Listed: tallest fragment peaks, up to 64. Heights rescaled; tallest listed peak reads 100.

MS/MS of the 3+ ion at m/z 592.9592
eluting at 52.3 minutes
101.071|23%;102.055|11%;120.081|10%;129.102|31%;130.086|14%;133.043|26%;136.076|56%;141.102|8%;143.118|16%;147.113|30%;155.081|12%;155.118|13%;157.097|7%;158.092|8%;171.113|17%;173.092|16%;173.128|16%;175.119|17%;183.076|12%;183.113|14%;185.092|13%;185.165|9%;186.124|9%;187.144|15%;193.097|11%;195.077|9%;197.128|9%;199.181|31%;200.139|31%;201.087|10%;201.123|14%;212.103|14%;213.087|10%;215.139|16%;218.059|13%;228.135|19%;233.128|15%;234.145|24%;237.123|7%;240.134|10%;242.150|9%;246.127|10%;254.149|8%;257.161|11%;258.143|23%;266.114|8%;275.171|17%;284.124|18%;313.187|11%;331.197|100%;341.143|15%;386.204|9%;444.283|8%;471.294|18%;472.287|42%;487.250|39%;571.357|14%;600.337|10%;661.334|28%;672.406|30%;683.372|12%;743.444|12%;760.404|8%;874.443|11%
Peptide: EATLGGTC(+57.02)LNVGC(+57.02)IPSK
Estimated probability: 0.99
Mods: carbamidomethylation on C8 and carbamidomethylation on C13
Chemical formula: C73H125N21O26S2
Theoretical neutral mass: 1775.8546 Da
Error: +0.7 ppm
Cleavages seen: 8 of 16
Protein: Dihydrolipoyl dehydrogenase (Dld, Q9VVL7)
Location: 69-85
Precursor neutral mass: 1775.856 Da
Assignments: 331.197 y3+, 129.102 y1-H2O+, 147.113 y1+, 661.334 y6+, 133.043 imm(C(cam)), 234.145 y2+, 228.135 internal-LGG, 284.124 b3-H2O+, 173.092 a2+, 130.086 y1-NH3+, 183.076 b2-H2O+, 874.443 y8+, 313.187 y3-H2O+, 102.055 a1+, 201.087 b2+, 444.283 y4+, 760.404 y7+, 157.097 y3-H2O++

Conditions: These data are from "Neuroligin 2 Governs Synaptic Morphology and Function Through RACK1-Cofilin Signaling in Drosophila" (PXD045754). The sample was prepared from Drosophila melanogaster. Experimental condition: extract: affinity pull-down. Protein digestion was performed with trypsin. Acquisition: HCD on Q Exactive.